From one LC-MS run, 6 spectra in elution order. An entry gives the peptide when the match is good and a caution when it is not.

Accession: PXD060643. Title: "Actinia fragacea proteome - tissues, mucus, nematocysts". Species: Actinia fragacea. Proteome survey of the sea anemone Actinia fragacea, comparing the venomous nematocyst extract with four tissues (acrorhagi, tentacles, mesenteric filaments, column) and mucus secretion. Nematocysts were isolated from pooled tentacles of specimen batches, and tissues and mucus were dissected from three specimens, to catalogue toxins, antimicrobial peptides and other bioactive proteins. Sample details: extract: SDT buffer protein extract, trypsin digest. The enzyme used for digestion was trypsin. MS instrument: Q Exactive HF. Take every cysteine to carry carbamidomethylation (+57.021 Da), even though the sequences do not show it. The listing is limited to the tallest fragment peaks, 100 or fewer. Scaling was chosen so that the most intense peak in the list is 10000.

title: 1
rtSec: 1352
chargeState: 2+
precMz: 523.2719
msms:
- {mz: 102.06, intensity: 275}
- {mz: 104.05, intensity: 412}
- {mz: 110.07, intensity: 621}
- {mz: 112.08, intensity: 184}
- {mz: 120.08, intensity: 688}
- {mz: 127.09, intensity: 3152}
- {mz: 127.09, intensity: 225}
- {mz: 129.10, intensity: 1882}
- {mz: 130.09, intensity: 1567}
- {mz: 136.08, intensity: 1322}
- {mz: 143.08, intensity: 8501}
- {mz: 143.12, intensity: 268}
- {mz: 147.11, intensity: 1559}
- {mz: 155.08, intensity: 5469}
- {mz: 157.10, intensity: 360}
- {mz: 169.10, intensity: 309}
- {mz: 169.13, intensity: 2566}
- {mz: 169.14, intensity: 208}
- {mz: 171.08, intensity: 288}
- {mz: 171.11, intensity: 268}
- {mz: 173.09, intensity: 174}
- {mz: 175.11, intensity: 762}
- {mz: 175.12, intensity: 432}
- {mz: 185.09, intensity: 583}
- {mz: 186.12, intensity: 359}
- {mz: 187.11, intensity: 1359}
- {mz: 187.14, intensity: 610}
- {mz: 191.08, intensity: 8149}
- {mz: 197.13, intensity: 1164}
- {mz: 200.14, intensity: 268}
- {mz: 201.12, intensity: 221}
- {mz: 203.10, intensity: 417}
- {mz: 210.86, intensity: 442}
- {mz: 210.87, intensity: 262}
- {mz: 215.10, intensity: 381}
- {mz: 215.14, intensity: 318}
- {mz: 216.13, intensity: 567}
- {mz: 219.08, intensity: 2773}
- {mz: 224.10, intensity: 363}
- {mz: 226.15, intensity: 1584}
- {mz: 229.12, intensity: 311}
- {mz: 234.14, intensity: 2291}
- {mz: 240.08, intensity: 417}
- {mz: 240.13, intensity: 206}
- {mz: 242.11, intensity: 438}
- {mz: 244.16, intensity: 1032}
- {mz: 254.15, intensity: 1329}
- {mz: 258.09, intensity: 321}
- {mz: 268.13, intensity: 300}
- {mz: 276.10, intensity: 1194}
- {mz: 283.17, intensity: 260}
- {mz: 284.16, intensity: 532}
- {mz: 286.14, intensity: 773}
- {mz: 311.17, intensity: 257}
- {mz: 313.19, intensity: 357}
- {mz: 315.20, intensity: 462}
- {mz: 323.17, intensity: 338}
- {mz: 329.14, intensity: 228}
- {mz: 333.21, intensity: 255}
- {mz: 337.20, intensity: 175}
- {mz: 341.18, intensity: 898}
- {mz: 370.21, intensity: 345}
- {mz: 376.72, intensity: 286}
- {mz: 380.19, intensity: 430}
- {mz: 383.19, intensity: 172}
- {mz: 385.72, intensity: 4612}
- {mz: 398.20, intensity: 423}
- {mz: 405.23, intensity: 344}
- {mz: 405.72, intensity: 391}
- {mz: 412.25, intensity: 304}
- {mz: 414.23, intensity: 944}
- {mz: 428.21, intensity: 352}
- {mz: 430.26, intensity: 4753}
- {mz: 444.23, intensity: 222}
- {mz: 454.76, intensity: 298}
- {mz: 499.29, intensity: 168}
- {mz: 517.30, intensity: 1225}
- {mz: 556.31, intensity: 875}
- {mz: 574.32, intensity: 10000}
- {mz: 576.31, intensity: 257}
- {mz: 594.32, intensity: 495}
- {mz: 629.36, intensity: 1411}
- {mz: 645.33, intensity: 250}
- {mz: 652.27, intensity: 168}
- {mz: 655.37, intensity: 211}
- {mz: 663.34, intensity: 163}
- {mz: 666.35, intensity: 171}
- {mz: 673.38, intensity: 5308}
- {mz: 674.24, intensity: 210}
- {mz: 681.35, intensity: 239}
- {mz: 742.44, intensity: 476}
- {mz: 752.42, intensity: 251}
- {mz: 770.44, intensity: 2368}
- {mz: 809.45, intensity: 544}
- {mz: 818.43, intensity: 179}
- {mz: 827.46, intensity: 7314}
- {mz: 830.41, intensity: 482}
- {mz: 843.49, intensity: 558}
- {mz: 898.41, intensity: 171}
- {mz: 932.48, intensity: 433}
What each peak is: y1 +K at 147.11; y2 +S at 234.14; y3 +V at 333.21; y4 +P at 430.26; y5 +S at 517.30; y6 +G at 574.32; y7 +V at 673.38; y7++ at 337.20; y8 +P at 770.44; y8++ at 385.72; y9 +G at 827.46; y9++ at 414.23; b2 +SM at 219.08; b3 +G at 276.10; y1-H2O at 129.10; y1-NH3 at 130.09; y2-H2O at 216.13; y3-H2O at 315.20; y4-H2O at 412.25; y5-H2O at 499.29; y6-H2O at 556.31; y7-H2O at 655.37; y8-H2O at 752.42; y8-H2O++ at 376.72; y9-H2O at 809.45; y9-H2O++ at 405.23; y9-NH3++ at 405.72; b3-H2O at 258.09; a2 at 191.08; int. GP-CO at 127.09; int. GP at 155.08; int. VG at 157.10; int. VS-H2O at 169.10; int. PV-CO at 169.13; int. SP at 185.09; int. VS at 187.11; int. PV at 197.13; int. GSP-H2O at 224.10; int. GSP at 242.11; int. GPV at 254.15; int. SPV at 284.16; int. GPVG at 311.17; int. PVGS at 341.18; imm(M) at 104.05
What it could be: {"SMGPVGSPVSK": "very strong"}
Bond coverage: 9 of 10

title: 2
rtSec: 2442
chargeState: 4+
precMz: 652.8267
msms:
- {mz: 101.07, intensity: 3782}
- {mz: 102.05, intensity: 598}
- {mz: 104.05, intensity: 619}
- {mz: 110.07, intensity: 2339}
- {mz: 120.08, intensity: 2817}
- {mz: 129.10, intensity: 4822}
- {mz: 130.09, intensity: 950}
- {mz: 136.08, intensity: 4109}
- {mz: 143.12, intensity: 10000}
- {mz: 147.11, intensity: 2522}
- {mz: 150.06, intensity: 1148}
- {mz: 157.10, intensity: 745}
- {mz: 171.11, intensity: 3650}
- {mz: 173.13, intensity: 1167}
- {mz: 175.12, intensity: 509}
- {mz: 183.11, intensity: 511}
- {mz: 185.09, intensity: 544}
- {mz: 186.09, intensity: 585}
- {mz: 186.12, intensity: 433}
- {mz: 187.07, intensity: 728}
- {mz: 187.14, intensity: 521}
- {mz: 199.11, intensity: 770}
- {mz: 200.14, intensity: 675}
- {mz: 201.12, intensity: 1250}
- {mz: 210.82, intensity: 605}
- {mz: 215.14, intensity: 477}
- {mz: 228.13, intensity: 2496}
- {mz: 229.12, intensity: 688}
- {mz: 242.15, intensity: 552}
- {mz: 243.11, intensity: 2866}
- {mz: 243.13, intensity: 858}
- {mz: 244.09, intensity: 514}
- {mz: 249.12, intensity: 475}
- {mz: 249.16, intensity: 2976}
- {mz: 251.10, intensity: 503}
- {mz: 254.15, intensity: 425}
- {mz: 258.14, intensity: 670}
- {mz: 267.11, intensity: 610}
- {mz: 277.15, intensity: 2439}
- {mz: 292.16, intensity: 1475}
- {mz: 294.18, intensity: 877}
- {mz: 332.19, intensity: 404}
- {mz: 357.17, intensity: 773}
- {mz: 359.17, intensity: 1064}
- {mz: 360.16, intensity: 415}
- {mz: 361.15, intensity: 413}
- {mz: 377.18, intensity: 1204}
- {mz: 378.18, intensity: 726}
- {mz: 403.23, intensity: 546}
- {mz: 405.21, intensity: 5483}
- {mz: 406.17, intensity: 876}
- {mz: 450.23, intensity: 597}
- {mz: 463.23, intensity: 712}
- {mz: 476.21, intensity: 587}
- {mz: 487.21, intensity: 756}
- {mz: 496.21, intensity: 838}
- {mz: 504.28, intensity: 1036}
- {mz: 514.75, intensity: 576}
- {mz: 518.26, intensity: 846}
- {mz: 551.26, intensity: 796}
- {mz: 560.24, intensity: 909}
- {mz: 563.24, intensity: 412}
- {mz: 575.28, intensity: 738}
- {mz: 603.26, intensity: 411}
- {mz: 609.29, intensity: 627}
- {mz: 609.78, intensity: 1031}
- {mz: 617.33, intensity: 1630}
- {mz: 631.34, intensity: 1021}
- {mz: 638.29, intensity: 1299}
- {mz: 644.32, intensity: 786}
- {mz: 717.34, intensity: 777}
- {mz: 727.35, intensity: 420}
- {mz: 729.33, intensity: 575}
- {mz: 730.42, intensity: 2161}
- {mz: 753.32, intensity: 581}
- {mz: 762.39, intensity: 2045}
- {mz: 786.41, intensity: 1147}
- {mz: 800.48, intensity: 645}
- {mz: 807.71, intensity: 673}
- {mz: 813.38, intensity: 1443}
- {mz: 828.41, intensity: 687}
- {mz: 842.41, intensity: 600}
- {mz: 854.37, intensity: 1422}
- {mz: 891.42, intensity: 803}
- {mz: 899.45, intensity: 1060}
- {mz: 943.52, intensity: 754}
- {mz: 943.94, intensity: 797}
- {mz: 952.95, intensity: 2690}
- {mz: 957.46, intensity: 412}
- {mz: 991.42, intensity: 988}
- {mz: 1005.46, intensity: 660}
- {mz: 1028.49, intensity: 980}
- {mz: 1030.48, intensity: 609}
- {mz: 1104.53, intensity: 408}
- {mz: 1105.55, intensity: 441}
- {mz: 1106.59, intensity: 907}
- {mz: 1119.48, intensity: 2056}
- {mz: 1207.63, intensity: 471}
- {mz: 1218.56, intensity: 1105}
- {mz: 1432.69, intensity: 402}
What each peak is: y1 +K at 147.11; y2 +F at 294.18; y4 +PC at 551.26; y5 +S at 638.29; y6 +D at 753.32; y7 +T at 854.37; y8 +H at 991.42; y8++ at 496.21; y10 +GA at 1119.48; y10++ at 560.24; y11 +V at 1218.56; y11++ at 609.78; y13 +TI at 1432.69; y18++ at 952.95; y23+++ at 813.38; b2 +AV at 171.11; b3 +G at 228.13; y1-H2O at 129.10; y1-NH3 at 130.09; y2-NH3 at 277.15; y8-H2O++ at 487.21; y18-H2O++ at 943.94; a2 at 143.12; a3 at 200.14; int. VG at 157.10; int. SP at 185.09; int. GQ at 186.09; int. TI-CO at 187.14; int. TI at 215.14; int. GGQ at 243.11; int. FT at 249.12; int. YK at 292.16; int. GGQY at 406.17; imm(Q) at 101.07; imm(H) at 110.07; imm(F) at 120.08; imm(Y) at 136.08
What it could be: {"AVGGQYKPGNGFTIVGAHTDSPCFK": "strong"}
Bond coverage: 13 of 24

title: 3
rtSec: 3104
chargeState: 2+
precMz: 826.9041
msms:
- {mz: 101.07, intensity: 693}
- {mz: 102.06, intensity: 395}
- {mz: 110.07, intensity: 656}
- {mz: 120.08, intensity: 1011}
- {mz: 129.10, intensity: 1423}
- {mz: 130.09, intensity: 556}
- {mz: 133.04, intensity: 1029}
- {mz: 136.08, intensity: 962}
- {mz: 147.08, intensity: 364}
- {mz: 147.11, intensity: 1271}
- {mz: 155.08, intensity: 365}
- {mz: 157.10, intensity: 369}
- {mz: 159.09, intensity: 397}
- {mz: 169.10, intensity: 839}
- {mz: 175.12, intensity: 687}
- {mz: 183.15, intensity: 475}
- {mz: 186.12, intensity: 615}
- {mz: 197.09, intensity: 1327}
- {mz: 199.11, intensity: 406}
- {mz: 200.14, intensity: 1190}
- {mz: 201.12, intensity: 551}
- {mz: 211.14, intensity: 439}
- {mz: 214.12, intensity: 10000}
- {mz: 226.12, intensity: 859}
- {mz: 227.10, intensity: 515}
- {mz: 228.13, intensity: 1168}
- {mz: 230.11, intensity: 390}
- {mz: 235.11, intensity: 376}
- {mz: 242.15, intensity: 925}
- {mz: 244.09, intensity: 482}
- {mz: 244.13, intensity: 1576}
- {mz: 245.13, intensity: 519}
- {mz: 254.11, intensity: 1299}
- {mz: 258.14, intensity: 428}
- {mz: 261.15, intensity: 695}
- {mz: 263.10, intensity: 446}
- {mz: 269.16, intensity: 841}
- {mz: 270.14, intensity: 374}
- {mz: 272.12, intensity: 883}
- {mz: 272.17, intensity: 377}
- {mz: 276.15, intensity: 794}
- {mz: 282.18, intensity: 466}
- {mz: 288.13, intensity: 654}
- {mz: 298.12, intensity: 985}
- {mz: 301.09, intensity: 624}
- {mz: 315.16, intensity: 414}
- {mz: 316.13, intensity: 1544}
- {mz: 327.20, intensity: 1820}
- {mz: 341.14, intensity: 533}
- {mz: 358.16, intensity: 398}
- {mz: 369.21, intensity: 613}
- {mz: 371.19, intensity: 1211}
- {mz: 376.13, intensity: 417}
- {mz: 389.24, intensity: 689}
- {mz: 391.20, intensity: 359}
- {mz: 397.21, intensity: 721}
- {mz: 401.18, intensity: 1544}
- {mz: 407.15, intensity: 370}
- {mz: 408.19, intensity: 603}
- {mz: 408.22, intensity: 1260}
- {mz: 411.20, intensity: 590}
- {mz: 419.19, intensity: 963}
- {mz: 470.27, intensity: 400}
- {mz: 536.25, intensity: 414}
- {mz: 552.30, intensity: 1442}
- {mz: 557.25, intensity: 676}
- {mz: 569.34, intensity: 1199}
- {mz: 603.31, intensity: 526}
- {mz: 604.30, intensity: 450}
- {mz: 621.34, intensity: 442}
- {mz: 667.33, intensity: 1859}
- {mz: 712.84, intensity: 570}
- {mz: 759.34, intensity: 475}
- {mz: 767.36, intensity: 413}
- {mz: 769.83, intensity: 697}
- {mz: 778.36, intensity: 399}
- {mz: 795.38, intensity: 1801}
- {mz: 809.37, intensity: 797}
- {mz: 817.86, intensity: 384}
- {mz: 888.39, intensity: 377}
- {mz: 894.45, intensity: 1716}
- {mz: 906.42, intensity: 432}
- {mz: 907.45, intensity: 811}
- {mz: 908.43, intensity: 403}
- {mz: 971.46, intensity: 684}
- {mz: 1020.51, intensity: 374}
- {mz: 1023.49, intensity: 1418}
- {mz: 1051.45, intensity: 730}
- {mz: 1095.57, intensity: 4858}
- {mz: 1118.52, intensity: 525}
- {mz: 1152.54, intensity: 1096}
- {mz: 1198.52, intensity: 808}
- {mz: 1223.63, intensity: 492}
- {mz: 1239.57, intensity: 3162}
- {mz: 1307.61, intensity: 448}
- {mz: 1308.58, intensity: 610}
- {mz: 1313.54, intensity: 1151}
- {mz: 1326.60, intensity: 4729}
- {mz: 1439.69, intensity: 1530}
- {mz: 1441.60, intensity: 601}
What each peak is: y1 +K at 147.11; y2 +E at 276.15; y3 +L at 389.24; y4 +Y at 552.30; y5 +D at 667.33; y6 +Q at 795.38; y7 +V at 894.45; y8 +E at 1023.49; y9 +E at 1152.54; y10 +S at 1239.57; y11 +S at 1326.60; y12 +L at 1439.69; b2 +VN at 214.12; b3 +L at 327.20; b7 at 759.34; y1-H2O at 129.10; y1-NH3 at 130.09; y2-H2O at 258.14; y6-NH3 at 778.36; y11-H2O at 1308.58; b2-NH3 at 197.09; b4-NH3 at 397.21; a2 at 186.12; int. NL-CO at 200.14; int. LS at 201.12; int. NL at 228.13; int. QD at 244.09; int. NLS at 315.16; int. EEV at 358.16; int. QDY at 407.15; imm(Q) at 101.07; imm(E) at 102.06; imm(Y) at 136.08
What it could be: {"VNLSSEEVQDYLEK": "very strong"}
Bond coverage: 12 of 13

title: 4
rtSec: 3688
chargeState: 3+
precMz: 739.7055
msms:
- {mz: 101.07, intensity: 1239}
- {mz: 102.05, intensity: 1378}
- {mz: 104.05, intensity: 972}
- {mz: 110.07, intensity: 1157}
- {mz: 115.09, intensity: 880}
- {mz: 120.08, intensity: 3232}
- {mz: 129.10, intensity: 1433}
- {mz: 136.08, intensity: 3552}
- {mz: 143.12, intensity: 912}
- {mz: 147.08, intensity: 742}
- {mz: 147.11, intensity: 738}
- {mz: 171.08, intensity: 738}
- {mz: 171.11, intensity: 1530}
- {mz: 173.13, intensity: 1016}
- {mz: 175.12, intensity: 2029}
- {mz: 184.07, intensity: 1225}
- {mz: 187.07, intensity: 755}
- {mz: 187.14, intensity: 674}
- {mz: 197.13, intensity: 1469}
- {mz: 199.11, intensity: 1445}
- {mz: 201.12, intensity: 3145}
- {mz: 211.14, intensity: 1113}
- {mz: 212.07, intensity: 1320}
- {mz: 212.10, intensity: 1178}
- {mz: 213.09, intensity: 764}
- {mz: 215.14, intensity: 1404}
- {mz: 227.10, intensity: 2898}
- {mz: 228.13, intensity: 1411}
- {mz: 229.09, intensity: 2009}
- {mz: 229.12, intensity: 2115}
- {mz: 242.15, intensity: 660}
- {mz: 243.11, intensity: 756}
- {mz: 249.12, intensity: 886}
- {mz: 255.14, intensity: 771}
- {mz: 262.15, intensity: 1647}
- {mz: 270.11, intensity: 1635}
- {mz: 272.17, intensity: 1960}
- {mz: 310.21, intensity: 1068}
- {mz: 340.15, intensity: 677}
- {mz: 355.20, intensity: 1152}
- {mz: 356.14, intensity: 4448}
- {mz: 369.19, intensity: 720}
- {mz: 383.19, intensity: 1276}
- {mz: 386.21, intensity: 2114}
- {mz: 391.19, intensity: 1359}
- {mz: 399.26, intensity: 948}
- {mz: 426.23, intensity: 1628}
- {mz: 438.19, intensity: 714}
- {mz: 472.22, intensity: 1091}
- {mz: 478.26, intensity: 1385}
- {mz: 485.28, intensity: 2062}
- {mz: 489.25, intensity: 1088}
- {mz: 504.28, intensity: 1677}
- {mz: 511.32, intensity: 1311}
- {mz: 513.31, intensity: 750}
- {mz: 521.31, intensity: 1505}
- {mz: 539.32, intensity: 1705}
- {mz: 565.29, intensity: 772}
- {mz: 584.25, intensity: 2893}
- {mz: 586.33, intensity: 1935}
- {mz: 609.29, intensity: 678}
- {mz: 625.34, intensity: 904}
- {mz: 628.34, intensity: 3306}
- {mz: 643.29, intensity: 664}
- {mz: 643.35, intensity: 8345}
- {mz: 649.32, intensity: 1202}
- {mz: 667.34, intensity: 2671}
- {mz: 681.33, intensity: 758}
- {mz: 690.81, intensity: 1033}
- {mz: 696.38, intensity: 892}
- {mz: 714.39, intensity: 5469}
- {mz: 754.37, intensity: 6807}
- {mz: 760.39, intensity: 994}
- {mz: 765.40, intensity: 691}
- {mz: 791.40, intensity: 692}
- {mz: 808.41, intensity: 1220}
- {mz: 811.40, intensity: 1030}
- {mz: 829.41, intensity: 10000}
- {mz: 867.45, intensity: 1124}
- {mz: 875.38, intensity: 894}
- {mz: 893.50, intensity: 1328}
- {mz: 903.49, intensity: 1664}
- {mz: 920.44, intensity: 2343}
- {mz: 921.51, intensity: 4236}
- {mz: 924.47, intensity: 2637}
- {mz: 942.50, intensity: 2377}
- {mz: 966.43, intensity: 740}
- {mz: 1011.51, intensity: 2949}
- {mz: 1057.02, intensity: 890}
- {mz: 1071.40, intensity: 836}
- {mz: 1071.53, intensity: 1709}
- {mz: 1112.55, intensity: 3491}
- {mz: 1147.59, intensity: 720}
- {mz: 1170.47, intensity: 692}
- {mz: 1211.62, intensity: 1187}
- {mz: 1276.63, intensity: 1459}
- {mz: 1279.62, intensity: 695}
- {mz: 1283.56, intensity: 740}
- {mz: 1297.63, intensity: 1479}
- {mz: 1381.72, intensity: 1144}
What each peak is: y1 +R at 175.12; y2 +S at 262.15; y3 +E at 391.19; y4 +L at 504.28; y5 +Y at 667.34; y6 +S at 754.37; y7 +L at 867.45; y8 +G at 924.47; y9 +S at 1011.51; y10 +T at 1112.55; y11 +V at 1211.62; y13 +GL at 1381.72; b2 +NN at 229.09; b2-NH3 at 212.07; b8-NH3++ at 438.19; imm(Q) at 101.07; imm(E) at 102.05; imm(H) at 110.07; imm(Y) at 136.08
What it could be: {"NNNNQIHGLVTSGLSYLESR picked at isotope +1": "moderate", "NNN(+0.98)NQIHGLVTSGLSYLESR": "very weak", "NNNN(+0.98)QIHGLVTSGLSYLESR": "very weak"}

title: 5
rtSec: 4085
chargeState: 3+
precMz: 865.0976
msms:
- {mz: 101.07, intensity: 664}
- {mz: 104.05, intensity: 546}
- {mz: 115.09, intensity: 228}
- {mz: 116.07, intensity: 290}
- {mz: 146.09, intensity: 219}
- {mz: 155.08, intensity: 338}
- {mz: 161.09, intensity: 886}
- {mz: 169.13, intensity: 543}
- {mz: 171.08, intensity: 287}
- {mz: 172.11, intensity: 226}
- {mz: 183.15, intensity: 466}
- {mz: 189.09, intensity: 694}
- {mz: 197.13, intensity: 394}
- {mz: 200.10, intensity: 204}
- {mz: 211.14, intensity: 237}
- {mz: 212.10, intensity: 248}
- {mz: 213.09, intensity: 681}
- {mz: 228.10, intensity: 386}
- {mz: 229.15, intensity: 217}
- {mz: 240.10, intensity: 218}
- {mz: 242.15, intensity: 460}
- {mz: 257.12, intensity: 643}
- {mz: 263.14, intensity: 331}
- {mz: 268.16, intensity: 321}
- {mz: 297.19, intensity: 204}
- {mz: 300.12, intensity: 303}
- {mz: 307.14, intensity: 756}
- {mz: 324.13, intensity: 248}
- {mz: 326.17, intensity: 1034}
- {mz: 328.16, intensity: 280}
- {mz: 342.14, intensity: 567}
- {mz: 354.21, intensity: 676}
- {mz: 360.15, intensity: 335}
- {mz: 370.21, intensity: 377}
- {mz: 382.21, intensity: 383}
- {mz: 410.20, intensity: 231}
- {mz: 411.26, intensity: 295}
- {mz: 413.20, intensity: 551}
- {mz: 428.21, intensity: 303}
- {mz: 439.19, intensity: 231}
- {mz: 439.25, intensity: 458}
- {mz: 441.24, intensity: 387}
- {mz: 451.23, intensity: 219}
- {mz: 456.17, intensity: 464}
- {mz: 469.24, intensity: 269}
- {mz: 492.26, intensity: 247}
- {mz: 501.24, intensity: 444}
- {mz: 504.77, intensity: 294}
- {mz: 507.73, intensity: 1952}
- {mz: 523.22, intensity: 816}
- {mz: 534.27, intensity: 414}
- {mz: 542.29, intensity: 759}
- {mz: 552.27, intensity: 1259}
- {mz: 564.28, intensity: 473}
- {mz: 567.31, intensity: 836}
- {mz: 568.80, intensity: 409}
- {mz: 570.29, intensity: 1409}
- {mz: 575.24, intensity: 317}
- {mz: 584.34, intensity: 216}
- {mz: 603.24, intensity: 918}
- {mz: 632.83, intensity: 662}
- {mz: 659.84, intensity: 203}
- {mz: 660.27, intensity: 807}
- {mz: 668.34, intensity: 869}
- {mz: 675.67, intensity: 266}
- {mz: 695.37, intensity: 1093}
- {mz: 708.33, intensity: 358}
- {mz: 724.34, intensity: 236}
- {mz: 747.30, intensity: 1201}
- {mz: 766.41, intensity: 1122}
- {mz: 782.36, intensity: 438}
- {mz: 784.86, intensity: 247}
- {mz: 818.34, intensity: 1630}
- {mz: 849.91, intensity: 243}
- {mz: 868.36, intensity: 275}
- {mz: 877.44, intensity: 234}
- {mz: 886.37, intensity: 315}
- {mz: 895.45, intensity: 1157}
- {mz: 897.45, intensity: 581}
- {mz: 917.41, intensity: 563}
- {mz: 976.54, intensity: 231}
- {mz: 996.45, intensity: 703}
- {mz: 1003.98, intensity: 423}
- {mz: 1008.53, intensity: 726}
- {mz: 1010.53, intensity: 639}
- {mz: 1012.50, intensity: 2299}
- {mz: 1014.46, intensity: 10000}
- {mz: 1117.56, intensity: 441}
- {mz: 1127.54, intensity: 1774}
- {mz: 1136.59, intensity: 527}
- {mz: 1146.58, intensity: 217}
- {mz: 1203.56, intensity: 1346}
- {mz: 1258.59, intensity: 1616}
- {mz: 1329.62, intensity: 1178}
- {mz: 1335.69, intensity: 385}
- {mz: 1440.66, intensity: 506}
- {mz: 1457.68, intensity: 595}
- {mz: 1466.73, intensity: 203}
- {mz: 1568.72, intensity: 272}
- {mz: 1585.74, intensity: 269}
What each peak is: -
What it could be: no reliable match

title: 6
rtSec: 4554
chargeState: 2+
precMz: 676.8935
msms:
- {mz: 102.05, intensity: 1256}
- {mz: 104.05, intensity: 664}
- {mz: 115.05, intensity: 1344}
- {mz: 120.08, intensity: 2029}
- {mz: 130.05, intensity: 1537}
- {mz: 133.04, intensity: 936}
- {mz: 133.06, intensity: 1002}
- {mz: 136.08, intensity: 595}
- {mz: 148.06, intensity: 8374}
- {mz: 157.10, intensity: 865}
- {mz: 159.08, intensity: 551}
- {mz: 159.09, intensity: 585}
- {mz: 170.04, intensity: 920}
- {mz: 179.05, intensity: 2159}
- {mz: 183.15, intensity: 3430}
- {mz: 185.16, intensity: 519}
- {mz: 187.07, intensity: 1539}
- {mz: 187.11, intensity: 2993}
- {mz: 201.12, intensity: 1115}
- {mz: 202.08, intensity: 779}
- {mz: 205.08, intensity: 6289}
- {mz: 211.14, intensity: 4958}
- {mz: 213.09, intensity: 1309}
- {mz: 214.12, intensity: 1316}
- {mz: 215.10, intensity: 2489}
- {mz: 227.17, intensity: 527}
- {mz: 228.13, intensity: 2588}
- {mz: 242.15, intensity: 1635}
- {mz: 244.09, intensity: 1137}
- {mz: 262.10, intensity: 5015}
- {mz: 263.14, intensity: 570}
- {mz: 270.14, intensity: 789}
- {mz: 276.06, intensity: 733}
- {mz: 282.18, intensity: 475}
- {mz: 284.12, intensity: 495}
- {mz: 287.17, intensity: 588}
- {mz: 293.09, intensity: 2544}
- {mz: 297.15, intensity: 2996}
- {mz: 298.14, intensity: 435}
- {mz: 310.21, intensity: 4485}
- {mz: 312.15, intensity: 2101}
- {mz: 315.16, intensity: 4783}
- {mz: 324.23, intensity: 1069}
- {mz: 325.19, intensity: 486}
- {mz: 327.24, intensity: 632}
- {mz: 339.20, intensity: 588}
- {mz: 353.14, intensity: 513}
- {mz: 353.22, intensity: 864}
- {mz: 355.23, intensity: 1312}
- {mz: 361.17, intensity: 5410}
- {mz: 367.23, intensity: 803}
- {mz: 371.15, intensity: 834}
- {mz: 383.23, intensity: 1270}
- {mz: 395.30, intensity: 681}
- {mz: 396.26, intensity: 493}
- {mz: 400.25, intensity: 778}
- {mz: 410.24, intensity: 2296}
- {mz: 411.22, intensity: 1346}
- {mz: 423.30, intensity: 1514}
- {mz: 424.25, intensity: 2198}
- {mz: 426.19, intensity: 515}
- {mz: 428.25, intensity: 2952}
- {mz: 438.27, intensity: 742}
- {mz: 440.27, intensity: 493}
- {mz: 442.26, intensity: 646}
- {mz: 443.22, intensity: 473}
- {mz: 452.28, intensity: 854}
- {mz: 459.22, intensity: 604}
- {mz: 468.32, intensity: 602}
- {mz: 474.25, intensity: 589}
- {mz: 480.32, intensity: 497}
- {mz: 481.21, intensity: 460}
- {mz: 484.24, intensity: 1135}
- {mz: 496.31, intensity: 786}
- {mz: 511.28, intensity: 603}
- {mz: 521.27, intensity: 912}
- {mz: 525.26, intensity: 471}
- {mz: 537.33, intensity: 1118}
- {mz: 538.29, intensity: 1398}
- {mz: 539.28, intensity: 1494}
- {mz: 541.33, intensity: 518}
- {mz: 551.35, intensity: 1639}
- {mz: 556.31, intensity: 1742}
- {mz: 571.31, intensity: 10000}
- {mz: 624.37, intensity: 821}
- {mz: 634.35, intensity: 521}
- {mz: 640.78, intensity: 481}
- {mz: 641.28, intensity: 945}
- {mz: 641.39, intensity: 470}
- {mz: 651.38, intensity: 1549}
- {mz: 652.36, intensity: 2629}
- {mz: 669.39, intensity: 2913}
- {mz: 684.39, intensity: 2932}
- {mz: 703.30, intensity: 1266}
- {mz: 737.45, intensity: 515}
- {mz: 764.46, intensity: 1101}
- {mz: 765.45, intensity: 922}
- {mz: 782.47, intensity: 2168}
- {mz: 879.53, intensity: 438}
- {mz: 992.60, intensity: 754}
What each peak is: y1 +E at 148.06; y2 +G at 205.08; y3 +G at 262.10; y4 +V at 361.17; y5 +I at 474.25; y6 +P at 571.31; y7 +L at 684.39; b2 +IN at 228.13; b3 +S at 315.16; b4 +L at 428.25; b5 +I at 541.33; b7 +GA at 669.39; b8 +L at 782.47; b9 +P at 879.53; b10 +I at 992.60; y1-H2O at 130.05; y2-H2O at 187.07; y3-H2O at 244.09; b3-H2O at 297.15; b3-NH3 at 298.14; b4-H2O at 410.24; b4-NH3 at 411.22; b7-H2O at 651.38; b7-NH3 at 652.36; b8-H2O at 764.46; b8-NH3 at 765.45; a3 at 287.17; a4 at 400.25; a7 at 641.39; int. GG at 115.05; int. VG at 157.10; int. LP-CO at 183.15; int. SL at 201.12; int. NS at 202.08; int. LP at 211.14; int. VGG at 214.12; int. LI at 227.17; int. IGA at 242.15; int. ALP at 282.18; int. PIV at 310.21; int. LPI at 324.23; int. GALP at 339.20; int. LIGA at 355.23; int. PIVG at 367.23; int. LPIV at 423.30; int. PIVGG at 424.25; imm(E) at 102.05
What it could be: {"INSLIGALPIVGGE": "very strong"}
Bond coverage: 11 of 13